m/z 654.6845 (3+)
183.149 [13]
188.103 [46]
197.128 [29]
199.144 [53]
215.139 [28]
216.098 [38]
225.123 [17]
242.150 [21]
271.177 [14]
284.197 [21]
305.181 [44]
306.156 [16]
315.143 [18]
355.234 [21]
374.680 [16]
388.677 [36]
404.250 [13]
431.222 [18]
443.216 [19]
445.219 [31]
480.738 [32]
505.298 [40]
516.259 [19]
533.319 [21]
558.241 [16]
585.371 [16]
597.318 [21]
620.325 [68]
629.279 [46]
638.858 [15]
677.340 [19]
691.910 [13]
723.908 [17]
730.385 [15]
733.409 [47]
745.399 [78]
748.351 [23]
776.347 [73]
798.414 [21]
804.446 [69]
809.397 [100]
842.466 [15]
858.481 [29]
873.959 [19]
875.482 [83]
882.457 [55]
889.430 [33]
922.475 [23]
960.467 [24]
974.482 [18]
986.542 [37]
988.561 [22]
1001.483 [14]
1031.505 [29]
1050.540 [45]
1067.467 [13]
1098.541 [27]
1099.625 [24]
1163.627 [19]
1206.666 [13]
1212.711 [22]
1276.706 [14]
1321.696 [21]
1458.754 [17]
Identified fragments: 305.181 (y3); 404.250 (y4); 505.298 (y5); 620.325 (y6); 733.409 (y7); 804.446 (y8); 875.482 (y9); 988.561 (y10); 1206.666 (y12); 1321.696 (y13); 1458.754 (y14); 798.414 (y15²⁺); 882.457 (y17²⁺); 199.144 (b2); 974.482 (b9); 809.397 (b8-H2O); 306.156 (int(PAH)); 443.216 (int(PAHH)); 558.241 (int(PAHHD)); 629.279 (int(PAHHDA))
Hits: {"VVPAHHDAFLAAIDTVSAK": "confident, 99%"}
Bonds covered: 13 of 18
Source protein: Uncharacterized protein (CT0912, Q8KDY2)
Organism: Chlorobaculum tepidum
Observed mass: 1961.032 Da

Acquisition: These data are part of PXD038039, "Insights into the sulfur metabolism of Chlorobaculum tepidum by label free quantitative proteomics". Organism of origin: Chlorobaculum tepidum TLS. Recorded for this sample: material: whole cell lysate; time: 40 hours post incubation. The protein sample was treated with trypsin for digestion. Fragmentation was carried out by HCD.